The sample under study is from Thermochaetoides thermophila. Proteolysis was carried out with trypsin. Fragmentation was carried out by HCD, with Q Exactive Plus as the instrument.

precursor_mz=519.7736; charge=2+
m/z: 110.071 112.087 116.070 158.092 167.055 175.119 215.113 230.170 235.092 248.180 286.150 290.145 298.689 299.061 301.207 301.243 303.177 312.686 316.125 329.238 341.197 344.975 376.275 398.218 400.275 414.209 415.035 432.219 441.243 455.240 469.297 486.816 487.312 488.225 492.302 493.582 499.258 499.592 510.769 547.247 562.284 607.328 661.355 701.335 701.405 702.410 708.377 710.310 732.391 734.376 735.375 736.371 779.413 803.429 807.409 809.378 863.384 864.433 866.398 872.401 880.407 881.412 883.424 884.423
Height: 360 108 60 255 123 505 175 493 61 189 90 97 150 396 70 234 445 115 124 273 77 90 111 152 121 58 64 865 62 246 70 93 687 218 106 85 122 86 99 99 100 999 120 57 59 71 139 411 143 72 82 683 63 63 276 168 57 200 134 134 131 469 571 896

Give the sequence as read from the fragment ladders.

The precursor m/z of 519.7736 at charge 2+ translates to a neutral mass of 1037.533 Da.

The y-ion series, read from the C-terminus, with a start of 19.018 (water plus a proton):
y1 175.119: +156.101 = R
y 303.177: +128.058 = perhaps Q, or A + G (order unknown)
y 432.219: +129.042 = E
y 547.247: +115.028 = D
y 710.310: +163.063 = Y
Delta (MH+ - last y): 328.23 = V with the terminal +229.16

b ladder from the N-terminus, baseline proton = 1.007:
b1 329.238: +328.231 = V with the terminal +229.16
b2 492.302: +163.064 = Y
b3 607.328: +115.026 = D
b4 736.371: +129.043 = E
b5 807.409: +71.038 = A
b6 864.433: +57.024 = G
Gap from the last b ion to MH+ - H2O: 156.10 = R

Calculated mass 1037.534 Da; matched peptide [TMT6plex]-VYDEAGR.

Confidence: near certain
Assigned peaks:
112.087 immonium R-17
158.092 y1-17
175.119 y1
215.113 y2-17
230.170 intact tag
286.150 y3-17
301.243 a1
303.177 y3
329.238 b1
414.209 y4-18
432.219 y4
492.302 b2
510.769 p-18^2+
547.247 y5
607.328 b3
708.377 a4
710.310 y6
736.371 b4
779.413 a5
807.409 b5
864.433 b6